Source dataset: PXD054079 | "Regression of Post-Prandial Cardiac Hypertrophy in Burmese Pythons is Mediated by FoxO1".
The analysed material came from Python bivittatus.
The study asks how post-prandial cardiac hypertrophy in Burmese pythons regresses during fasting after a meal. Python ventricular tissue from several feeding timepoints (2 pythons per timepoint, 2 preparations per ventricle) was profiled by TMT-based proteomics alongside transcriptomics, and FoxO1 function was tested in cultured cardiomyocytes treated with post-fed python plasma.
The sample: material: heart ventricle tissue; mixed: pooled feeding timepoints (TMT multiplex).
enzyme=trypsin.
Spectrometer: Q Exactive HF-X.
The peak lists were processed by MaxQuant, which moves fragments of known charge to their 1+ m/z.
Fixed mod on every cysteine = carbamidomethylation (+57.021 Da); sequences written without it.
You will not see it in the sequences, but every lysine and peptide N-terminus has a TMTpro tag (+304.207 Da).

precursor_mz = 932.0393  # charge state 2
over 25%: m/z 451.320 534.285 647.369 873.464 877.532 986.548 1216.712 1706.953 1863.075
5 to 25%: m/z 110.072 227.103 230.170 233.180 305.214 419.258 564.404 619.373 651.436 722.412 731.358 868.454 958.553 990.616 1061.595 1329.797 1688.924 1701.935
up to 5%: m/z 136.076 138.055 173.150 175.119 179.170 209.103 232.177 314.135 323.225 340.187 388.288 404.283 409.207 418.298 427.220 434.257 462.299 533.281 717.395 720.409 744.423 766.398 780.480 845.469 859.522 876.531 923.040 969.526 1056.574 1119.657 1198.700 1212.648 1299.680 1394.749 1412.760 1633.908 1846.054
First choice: NDIPEIPESIK (prob. 99%)
PTMs: only the fixed ones; Chemical formula: C71[13C]14H141N15[15N]4O26; Precursor error: -0.3 ppm; Protein: Protein scribble homolog (LOC103051850, A0A9F3QUZ3); Position in protein: 11-21; Organism: Python bivittatus; Observed mass: 1862.064 Da; Order taken from the database: none
Interpreted peaks:
m/z 227.103: internal PE
m/z 305.214: cleaved tag
m/z 314.135: internal PES
m/z 340.187: internal IPE
m/z 419.258: b1
m/z 427.220: internal IPES
m/z 451.320: y1
m/z 534.285: b2
m/z 564.404: y2
m/z 619.373: a3
m/z 647.369: b3
m/z 651.436: y3
m/z 744.423: b4
m/z 780.480: y4
m/z 845.469: a5
m/z 859.522: y5-H2O
m/z 873.464: b5
m/z 877.532: y5
m/z 923.040: precursor-H2O^2
m/z 958.553: a6
m/z 969.526: b6-NH3
m/z 986.548: b6
m/z 990.616: y6
m/z 1119.657: y7
m/z 1198.700: y8-H2O
m/z 1212.648: b8
m/z 1216.712: y8
m/z 1299.680: b9
m/z 1329.797: y9
m/z 1394.749: b10-H2O
m/z 1412.760: b10
m/z 1863.075: precursor